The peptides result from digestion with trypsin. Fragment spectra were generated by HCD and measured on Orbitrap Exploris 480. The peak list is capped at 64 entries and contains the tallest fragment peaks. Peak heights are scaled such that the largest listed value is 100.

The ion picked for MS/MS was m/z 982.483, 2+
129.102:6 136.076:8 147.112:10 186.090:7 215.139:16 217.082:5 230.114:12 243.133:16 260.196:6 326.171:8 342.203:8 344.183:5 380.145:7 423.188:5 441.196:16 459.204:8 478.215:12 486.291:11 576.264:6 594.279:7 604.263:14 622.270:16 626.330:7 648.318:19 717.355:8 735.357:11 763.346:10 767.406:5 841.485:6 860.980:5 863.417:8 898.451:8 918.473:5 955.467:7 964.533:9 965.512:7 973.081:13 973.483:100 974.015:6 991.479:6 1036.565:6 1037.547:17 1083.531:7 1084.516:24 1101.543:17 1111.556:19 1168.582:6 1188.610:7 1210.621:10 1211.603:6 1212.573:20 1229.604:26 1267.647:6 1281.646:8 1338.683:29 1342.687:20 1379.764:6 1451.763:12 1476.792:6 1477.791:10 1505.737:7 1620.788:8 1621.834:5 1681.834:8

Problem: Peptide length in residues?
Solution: 17 residues.

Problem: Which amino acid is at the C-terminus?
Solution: Lysine, symbol K.

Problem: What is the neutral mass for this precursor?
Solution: Multiplying (m/z − 1.00728) by 2 gives a neutral mass of 1962.951 Da.

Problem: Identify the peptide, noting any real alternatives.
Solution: ELTDYLQQPLDGLSDEK - 99%

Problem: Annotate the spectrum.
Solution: y1-18 = 129.102; Imm-Y = 136.076; y1 = 147.112; a2 = 215.139; int. TD = 217.082; b2 = 243.133; b3-18 = 326.171; b3 = 344.183; int. TDY = 380.145; b4-18 = 441.196; b4 = 459.204; y4 = 478.215; a5 = 594.279; b5-18 = 604.263; b5 = 622.270; y6 = 648.318; b6-18 = 717.355; b6 = 735.357; y7 = 763.346; b7 = 863.417; y9-18 = 955.467; y9 = 973.483; b8 = 991.479; y10-18 = 1083.531; y10-17 = 1084.516; y10 = 1101.543; y11-18 = 1211.603; y11-17 = 1212.573; y11 = 1229.604; y12 = 1342.687; y13 = 1505.737; y14 = 1620.788

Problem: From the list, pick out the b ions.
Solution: b2, b3, b4, b5, b6, b7 and b8.